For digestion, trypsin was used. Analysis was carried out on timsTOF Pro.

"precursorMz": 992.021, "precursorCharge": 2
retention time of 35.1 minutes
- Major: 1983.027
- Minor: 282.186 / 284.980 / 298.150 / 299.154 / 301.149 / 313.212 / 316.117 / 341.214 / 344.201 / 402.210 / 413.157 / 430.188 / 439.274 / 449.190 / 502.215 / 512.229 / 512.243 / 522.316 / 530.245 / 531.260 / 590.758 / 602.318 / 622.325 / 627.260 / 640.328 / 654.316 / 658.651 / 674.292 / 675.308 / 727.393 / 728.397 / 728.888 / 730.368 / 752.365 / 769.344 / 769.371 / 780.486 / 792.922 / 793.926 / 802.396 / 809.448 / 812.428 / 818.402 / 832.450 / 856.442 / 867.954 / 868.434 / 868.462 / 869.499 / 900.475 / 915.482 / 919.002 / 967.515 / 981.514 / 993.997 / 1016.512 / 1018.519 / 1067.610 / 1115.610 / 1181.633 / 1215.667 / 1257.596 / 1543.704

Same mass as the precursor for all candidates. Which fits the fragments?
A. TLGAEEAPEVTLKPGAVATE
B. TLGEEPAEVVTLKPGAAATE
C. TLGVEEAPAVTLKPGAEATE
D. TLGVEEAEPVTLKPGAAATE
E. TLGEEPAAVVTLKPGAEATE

TLGEEPAAVVTLKPGAEATE, option E. b and y ions matched: 4 for A, 5 for B, 12 for C, 3 for D and 15 for E.

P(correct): 99%
What each peak is: 1983.027 -> precursor, 530.245 -> b5, 868.434 -> b9, 769.371 -> b8, 1181.633 -> b12, 967.515 -> b10, 802.396 -> y8, 868.462 -> b18++ M+1, 1115.610 -> y11, 832.450 -> b17++, 674.292 -> y7, 512.229 -> b5-H2O, 727.393 -> y15++, 449.190 -> y4, 915.482 -> y9, 867.954 -> b18++, 502.215 -> y5-H2O, 1016.512 -> y10, 856.442 -> y17++